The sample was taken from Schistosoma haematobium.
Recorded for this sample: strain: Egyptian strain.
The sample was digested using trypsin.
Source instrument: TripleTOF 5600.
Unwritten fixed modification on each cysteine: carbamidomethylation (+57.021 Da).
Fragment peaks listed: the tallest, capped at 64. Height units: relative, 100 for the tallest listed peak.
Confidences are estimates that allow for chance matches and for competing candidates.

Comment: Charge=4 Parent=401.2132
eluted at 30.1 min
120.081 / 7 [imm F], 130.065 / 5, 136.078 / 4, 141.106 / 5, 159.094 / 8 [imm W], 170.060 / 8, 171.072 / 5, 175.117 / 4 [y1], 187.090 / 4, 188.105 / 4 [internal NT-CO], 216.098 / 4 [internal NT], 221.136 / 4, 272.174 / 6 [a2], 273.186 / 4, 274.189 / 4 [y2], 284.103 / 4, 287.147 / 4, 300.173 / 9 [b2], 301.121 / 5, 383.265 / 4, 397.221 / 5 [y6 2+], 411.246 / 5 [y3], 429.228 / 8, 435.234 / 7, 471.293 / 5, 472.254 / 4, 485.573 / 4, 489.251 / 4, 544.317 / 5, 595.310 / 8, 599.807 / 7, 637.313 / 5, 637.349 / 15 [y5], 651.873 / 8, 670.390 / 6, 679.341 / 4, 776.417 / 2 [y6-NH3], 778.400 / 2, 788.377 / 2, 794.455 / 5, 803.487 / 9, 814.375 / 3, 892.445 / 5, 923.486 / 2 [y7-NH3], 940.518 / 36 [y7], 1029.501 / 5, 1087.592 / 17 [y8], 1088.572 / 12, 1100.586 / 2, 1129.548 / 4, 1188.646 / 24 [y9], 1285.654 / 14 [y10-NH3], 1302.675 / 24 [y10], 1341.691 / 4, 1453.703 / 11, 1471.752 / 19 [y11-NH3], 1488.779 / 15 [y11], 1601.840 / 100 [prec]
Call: LWNTFFRPEHVR
Est. probability: 99%
Mods: none
Formula: C76H108N22O17
Intensity explained: 63%
Bonds covered: 10 of 11